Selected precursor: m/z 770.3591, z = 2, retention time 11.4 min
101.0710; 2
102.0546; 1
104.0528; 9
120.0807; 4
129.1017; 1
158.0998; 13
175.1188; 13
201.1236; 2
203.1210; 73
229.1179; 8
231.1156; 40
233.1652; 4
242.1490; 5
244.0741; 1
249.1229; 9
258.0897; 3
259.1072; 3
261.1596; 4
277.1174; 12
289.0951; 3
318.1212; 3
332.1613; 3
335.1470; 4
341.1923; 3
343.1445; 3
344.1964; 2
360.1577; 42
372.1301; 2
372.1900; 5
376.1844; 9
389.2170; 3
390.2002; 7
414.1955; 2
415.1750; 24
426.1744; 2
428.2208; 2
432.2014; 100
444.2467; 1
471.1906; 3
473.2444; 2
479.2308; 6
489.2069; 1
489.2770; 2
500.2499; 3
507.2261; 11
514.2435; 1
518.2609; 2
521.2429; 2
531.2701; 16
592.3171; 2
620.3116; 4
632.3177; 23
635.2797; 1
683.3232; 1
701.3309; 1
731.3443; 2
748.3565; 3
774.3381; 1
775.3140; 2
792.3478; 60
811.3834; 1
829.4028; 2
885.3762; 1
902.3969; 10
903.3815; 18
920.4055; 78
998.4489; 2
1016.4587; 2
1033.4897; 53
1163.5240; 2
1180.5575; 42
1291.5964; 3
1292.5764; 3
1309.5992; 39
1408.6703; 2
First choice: MVEFLQC[+57.0215]TVPC[+57.0215]R (very strong)
Modifications: carbamidomethylation on C7 and carbamidomethylation on C11 | Formula: C65H106N18O19S3 | Theoretical neutral mass: 1538.7044 Da | Cleavages seen: 11 of 11 | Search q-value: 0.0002 | Precursor neutral mass: 1538.704 Da | Residues whose order the peaks leave open: none
Explained peaks: y1 at 175.1188; y2 at 335.1470; y3 at 432.2014; y4 at 531.2701; y5 at 632.3177; y6 at 792.3478; y7 at 920.4055; y8 at 1033.4897; y9 at 1180.5575; y10 at 1309.5992; y11 at 1408.6703; b2 at 231.1156; b3 at 360.1577; b4 at 507.2261; b5 at 620.3116; y2-NH3 at 318.1212; y3-NH3 at 415.1750; y4-NH3 at 514.2435; y6-H2O at 774.3381; y6-NH3 at 775.3140; y7-H2O at 902.3969; y7-NH3 at 903.3815; y8-NH3 at 1016.4587; y9-NH3 at 1163.5240; y10-H2O at 1291.5964; y10-NH3 at 1292.5764; b6-NH3 at 731.3443; a2 at 203.1210; a3 at 332.1613; a4 at 479.2308; a5 at 592.3171; internal TV at 201.1236; internal VE at 229.1179; internal FL-CO at 233.1652; internal LQ at 242.1490; internal EF-CO at 249.1229; internal PC[+57.0215] at 258.0897; internal EF-H2O at 259.1072; internal FL at 261.1596; internal EF at 277.1174; internal QC[+57.0215] at 289.0951; internal EFL-H2O at 372.1900; internal VEF at 376.1844; internal FLQ at 389.2170; internal EFL at 390.2002; internal EFLQ at 518.2609; immonium Q at 101.0710; immonium E at 102.0546; immonium M at 104.0528; immonium F at 120.0807

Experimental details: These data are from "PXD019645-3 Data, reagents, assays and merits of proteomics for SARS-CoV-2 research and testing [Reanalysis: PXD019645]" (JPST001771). The sample: material: cells. The digesting enzyme was trypsin. Run on Orbitrap Fusion Lumos.